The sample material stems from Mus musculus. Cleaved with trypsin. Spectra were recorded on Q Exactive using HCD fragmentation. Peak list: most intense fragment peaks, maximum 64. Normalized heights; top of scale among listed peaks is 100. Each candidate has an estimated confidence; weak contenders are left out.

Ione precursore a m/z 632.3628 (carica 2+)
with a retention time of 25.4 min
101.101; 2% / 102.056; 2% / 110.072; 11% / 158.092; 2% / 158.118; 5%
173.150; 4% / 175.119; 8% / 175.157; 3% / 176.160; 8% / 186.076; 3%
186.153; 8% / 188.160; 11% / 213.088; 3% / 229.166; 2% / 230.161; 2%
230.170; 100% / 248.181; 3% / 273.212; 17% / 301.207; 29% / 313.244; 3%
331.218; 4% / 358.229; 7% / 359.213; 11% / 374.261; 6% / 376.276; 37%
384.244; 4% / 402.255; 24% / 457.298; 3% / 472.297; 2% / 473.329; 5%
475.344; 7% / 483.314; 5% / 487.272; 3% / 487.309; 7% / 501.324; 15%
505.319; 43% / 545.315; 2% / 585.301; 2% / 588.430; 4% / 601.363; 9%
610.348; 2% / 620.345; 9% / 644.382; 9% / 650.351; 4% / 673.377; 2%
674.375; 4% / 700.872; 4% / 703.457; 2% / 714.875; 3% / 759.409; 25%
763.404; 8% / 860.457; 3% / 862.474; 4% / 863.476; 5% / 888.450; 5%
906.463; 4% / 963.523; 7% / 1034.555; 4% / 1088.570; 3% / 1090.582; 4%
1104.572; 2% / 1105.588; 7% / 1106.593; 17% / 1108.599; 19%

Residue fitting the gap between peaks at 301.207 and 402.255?
Observed 101.048, residue mass 101.048, matched to threonine (T).

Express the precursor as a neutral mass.
1262.711 Da, the result of (m/z minus 1.00728) times 2.

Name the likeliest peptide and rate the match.
[TMT6plex]-ATVE[Methyl]DEK[TMT6plex]
Assignment confidence: good

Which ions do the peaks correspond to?
ion	m/z
intact tag	230.170
y2	505.319
y1	376.276
b1	301.207
b5	759.409
b2	402.255
a1	273.212
b3	501.324
b4	644.382
y3	620.345
y4	763.404
y2-H2O	487.309
y6	963.523
a2	374.261
a3	473.329
b6	888.450
y5+i	863.476
b3-H2O	483.314
y5	862.474
b2-H2O	384.244
a6	860.457
imm E	102.056

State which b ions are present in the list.
b1, b2, b3, b4, b5 and b6.

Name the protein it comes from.
Heat shock cognate 71 kDa protein (Hspa8, P63017), residues 551 to 557.

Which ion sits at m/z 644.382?
You are looking at b4 at m/z 644.382, which corresponds to the first 4 residues (ATVE), charge 1+.